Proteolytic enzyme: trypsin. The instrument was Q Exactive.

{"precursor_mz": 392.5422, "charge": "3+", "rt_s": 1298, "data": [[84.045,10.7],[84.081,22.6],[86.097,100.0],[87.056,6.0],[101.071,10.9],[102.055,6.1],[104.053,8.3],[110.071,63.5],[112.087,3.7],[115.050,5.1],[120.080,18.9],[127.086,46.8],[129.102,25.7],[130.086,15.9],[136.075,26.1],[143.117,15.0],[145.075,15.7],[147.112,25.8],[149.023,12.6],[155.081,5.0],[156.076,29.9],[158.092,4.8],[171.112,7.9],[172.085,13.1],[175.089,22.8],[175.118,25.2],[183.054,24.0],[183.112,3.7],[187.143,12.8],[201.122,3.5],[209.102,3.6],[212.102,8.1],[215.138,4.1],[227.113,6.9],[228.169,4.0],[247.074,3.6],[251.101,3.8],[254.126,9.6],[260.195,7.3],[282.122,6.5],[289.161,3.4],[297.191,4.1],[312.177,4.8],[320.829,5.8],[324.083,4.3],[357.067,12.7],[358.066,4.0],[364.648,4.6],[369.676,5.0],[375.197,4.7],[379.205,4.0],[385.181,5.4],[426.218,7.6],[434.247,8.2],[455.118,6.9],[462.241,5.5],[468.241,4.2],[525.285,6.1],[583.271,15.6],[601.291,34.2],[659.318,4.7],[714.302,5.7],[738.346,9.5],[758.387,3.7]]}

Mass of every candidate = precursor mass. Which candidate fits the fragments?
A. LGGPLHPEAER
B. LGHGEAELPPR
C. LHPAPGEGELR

A, sequence LGGPLHPEAER. The b and y ions that match come to 7 for A, 2 for B and 1 for C.

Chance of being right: 99%
Fragment assignments:
E-H2O immonium 84.05
L/I immonium 86.10
E immonium 102.06
H immonium 110.07
R-NH3 immonium 112.09
a2 143.12
y1-NH3 158.09
b2 171.11
y1 175.12
GGP internal 212.10
y6^2 369.68
y3 375.20
y7^2 426.22
y5 601.29
y6 738.35